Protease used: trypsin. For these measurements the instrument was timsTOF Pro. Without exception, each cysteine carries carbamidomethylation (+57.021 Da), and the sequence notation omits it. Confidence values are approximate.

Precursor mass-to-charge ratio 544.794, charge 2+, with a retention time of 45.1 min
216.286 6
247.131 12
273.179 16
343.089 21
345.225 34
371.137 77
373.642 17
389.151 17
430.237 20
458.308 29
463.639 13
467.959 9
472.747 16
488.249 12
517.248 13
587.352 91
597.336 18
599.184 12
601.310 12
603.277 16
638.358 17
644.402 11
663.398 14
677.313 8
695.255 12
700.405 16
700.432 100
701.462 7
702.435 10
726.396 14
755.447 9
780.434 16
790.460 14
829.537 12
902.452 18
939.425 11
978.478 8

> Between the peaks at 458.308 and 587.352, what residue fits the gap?
A residue mass of 129.043, that of glutamate (E), matches the observed gap of 129.044.

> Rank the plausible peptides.
#1 DSWLEILGR [almost certain]

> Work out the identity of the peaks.
345.225: y3; 458.308: y4; 587.352: y5; 700.432: y6; 389.151: b3; 371.137: b3-H2O

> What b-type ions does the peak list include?
b3.

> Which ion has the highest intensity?
m/z: 700.432 | Ion: y6 | Description: the last 6 residues (LEILGR), charge 1+

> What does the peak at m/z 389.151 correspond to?
The ion b3 gives the peak at m/z 389.151; it corresponds to the first 3 residues (DSW), charge 1+.

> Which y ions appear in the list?
y3, y4, y5 and y6.